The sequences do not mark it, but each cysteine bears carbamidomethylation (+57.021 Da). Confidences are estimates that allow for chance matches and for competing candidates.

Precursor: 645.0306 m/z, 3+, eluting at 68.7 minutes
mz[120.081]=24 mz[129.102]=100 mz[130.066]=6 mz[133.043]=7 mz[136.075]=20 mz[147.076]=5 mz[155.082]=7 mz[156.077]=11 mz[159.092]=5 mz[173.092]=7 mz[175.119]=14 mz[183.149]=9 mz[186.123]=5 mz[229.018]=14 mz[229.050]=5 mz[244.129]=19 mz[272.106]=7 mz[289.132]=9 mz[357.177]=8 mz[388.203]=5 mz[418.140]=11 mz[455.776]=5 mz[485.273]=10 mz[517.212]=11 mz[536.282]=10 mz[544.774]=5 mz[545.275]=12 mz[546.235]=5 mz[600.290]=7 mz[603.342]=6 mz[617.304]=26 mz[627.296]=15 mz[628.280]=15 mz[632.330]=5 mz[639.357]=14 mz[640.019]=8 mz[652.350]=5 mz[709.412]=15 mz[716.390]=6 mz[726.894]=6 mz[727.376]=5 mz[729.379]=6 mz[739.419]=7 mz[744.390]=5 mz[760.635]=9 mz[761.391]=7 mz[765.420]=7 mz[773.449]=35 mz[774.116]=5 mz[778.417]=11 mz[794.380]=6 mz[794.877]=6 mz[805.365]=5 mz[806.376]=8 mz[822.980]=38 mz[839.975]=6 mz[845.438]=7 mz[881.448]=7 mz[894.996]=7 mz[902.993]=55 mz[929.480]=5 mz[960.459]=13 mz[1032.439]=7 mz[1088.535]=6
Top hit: KCVQSNIVLLTQAFRR
ID confidence: 90%
Molecular formula: C84H145N27O23S
Calculated monoisotopic mass: 1932.0727 Da
Precursor error: -1.4 ppm
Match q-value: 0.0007
From protein: Glutaminase kidney isoform, mitochondrial (GLS, O94925)
Precursor neutral mass: 1932.070 Da
Peaks accounted for:
mz[120.081]=24 [imm F] mz[129.102]=100 [?] mz[130.066]=6 [?] mz[133.043]=7 [imm C(cam)] mz[136.075]=20 [?] mz[147.076]=5 [?] mz[155.082]=7 [?] mz[156.077]=11 [?] mz[159.092]=5 [?] mz[173.092]=7 [?] mz[175.119]=14 [y1+] mz[183.149]=9 [?] mz[186.123]=5 [?] mz[229.018]=14 [?] mz[229.050]=5 [?] mz[244.129]=19 [?] mz[272.106]=7 [b2-NH3+] mz[289.132]=9 [b2+] mz[357.177]=8 [?] mz[388.203]=5 [b3+] mz[418.140]=11 [?] mz[455.776]=5 [?] mz[485.273]=10 [?] mz[517.212]=11 [?] mz[536.282]=10 [?] mz[544.774]=5 [?] mz[545.275]=12 [?] mz[546.235]=5 [?] mz[600.290]=7 [?] mz[603.342]=6 [?] mz[617.304]=26 [?] mz[627.296]=15 [?] mz[628.280]=15 [?] mz[632.330]=5 [?] mz[639.357]=14 [prec-NH3+++] mz[640.019]=8 [?] mz[652.350]=5 [?] mz[709.412]=15 [y12++] mz[716.390]=6 [?] mz[726.894]=6 [?] mz[727.376]=5 [?] mz[729.379]=6 [?] mz[739.419]=7 [?] mz[744.390]=5 [?] mz[760.635]=9 [?] mz[761.391]=7 [y6-NH3+] mz[765.420]=7 [?] mz[773.449]=35 [y13++] mz[774.116]=5 [?] mz[778.417]=11 [y6+] mz[794.380]=6 [?] mz[794.877]=6 [?] mz[805.365]=5 [?] mz[806.376]=8 [?] mz[822.980]=38 [y14++] mz[839.975]=6 [?] mz[845.438]=7 [?] mz[881.448]=7 [?] mz[894.996]=7 [?] mz[902.993]=55 [y15++] mz[929.480]=5 [b8+] mz[960.459]=13 [?] mz[1032.439]=7 [?] mz[1088.535]=6 [?]

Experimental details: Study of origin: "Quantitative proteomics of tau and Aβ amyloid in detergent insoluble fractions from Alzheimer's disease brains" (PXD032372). Sample from Homo sapiens. Sarkosyl-insoluble pellets from frontal cortex of Alzheimer's disease brains were analysed by quantitative proteomics to measure amyloid-beta and tau peptides and their modifications. All runs are from AD brains; there is no control group. Sample conditions: material: frontal cortex; clinical group: Alzheimer's disease. Protease used: Lys-N. Acquired on Orbitrap Eclipse with HCD.